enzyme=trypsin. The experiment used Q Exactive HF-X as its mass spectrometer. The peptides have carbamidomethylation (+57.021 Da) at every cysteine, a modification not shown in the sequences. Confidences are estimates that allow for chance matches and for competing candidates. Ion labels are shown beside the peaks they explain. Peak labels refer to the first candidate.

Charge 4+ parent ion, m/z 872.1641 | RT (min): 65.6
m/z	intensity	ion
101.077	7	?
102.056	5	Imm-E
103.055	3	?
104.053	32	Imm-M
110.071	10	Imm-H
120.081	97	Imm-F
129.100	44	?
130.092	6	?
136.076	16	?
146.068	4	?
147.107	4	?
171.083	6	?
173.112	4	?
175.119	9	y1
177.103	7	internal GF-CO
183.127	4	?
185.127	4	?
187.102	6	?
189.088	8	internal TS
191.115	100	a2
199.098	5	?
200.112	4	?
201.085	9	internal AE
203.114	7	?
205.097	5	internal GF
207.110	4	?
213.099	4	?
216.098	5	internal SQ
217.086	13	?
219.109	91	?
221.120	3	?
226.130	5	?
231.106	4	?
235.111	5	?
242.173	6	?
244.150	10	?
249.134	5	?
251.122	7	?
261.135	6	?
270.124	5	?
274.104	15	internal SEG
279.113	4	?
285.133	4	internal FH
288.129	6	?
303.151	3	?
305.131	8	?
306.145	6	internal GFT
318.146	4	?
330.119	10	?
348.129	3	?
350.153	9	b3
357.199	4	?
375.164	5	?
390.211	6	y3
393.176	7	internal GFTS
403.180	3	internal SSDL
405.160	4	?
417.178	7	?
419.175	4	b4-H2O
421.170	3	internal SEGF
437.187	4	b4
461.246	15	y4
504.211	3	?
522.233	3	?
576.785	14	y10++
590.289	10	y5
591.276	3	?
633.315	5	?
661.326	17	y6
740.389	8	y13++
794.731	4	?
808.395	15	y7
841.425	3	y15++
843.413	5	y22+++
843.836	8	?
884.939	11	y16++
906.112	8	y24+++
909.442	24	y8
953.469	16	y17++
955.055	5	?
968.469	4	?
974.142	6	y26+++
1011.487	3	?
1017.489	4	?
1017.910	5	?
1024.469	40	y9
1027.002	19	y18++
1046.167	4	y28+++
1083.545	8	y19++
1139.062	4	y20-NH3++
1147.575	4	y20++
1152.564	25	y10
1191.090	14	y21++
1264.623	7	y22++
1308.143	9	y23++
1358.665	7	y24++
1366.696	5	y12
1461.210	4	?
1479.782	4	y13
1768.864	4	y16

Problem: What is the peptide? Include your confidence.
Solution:
1. AFMSEGFTSFSQIFHSSDLTIKDTFAEASQR	99%

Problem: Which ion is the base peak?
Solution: Assignment for m/z 191.115: a2, i.e. the first 2 residues (AF), charge 1+, minus CO.